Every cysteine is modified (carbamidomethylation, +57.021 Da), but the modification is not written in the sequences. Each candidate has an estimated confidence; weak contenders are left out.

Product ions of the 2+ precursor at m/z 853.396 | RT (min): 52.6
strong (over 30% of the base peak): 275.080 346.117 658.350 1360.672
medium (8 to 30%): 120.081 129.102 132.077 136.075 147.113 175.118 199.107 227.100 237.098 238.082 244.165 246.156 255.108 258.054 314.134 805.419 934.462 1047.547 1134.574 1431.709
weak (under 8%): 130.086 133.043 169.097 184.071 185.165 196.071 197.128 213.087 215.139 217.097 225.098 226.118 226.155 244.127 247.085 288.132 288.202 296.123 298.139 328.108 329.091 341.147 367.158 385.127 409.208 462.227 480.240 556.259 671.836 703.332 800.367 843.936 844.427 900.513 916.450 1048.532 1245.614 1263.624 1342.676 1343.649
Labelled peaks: 175.118 is y1, 246.156 is y2, 462.227 is y4, 658.350 is y6, 805.419 is y7, 934.462 is y8, 1047.547 is y9, 1134.574 is y10, 1263.624 is y11, 1360.672 is y12, 1431.709 is y13, 275.080 is b2, 346.117 is b3, 916.450 is y8-H2O, 1245.614 is y11-H2O, 1343.649 is y12-NH3, 671.836 is y12-H2O++, 258.054 is b2-NH3, 328.108 is b3-H2O, 329.091 is b3-NH3, 247.085 is a2, 169.097 is internal AP, 197.128 is internal PV, 199.107 is internal PE-CO, 227.100 is internal PE, 296.123 is internal PES-H2O, 298.139 is internal APE, 314.134 is internal PES, 556.259 is internal PESIE, 703.332 is internal PESIEF, 120.081 is F immonium, 133.043 is C(cam) immonium
Hits: {"NCAPESIEFPVSEAR": "99%"}
PTMs: only the fixed ones; Elemental formula: C72H112N20O26S; Calculated monoisotopic mass: 1704.7777 Da; Explained intensity: 68%; Source protein: Integrin beta-3 (ITGB3, P05106); Position in protein: 74-88; Taxon: Homo sapiens; Measured neutral mass: 1704.777 Da; Residues the ladder does not order: N1-C2, P10-V11, S12-E13

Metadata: Organism: Homo sapiens. The sample: clinical group: rheumatoid arthritis; material: CD56+ NK cells; method: LC-MS/MS Q Exactive. Fragment ions were generated by HCD.